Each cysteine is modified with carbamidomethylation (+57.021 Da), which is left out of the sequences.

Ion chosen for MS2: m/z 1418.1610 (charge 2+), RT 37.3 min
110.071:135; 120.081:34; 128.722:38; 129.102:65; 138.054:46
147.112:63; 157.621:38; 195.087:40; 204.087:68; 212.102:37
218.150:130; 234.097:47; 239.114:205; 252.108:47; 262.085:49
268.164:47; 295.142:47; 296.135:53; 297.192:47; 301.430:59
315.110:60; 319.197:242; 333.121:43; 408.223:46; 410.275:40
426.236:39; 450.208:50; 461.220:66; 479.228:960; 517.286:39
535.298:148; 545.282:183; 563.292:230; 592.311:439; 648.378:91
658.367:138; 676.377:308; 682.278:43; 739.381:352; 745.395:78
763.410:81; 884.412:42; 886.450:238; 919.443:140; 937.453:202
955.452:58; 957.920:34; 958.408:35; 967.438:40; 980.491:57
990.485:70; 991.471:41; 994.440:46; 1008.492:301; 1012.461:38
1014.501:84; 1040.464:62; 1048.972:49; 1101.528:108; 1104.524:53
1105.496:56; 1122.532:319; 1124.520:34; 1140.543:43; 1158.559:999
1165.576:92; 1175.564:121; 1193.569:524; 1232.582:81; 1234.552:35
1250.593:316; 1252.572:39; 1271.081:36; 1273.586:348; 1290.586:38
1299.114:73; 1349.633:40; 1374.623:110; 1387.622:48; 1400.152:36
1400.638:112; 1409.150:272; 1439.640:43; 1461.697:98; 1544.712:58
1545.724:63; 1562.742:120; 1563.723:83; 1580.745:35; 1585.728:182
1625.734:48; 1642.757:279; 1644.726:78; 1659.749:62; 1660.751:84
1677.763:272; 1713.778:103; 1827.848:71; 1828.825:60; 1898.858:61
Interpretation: HTGPGILSM[+15.9949]ANAGPNT[+27.9949]NGSQFFICTAK
Estimated confidence: 30%
Other possibilities: HTGPGILS[+27.9949]M[+15.9949]ANAGPNTNGSQFFICTAK (prob. 10%)
The site of the modification is ambiguous.
Observed mass: 2834.307 Da
Ion assignments for the first candidate: imm. H 110.071 | imm. F 120.081 | y1-H2O 129.102 | y1 147.112 | PN internal 212.102 | y2 218.150 | b2 239.114 | CT internal 262.085 | PGI internal 268.164 | FF internal 295.142 | b3 296.135 | y3 319.197 | M[+15.9949]AN internal 333.121 | b5 450.208 | y4-H2O 461.220 | y4 479.228 | a6 535.298 | b6-H2O 545.282 | b6 563.292 | y5 592.311 | a7 648.378 | b7-H2O 658.367 | b7 676.377 | y6 739.381 | b8-H2O 745.395 | b8 763.410 | y7 886.450 | y8 1014.501 | b21-NH3++ 1040.464 | b21++ 1048.972 | y9 1101.528 | y10-H2O 1140.543 | y10 1158.559 | y22++ 1193.569 | y25-NH3++ 1290.586 | y25++ 1299.114 | y26++ 1349.633 | prec-H2O++ 1409.150 | b16-H2O 1545.724 | b16 1563.723 | b17-H2O 1659.749 | b17-NH3 1660.751 | b17 1677.763

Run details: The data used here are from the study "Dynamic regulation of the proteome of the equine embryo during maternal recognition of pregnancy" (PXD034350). The biological material was derived from Equus caballus. Embryo samples concentrated on 10K Amicon filters, short SDS-PAGE, in-gel reduction, alkylation, LysC and trypsin digestion; nano-LC on a 50 cm C18 EasySpray column coupled to a Q Exactive HF-X, data-dependent acquisition, MaxQuant analysis. The sample: material: embryo (conceptus). The digestion used trypsin. Dissociation method: HCD.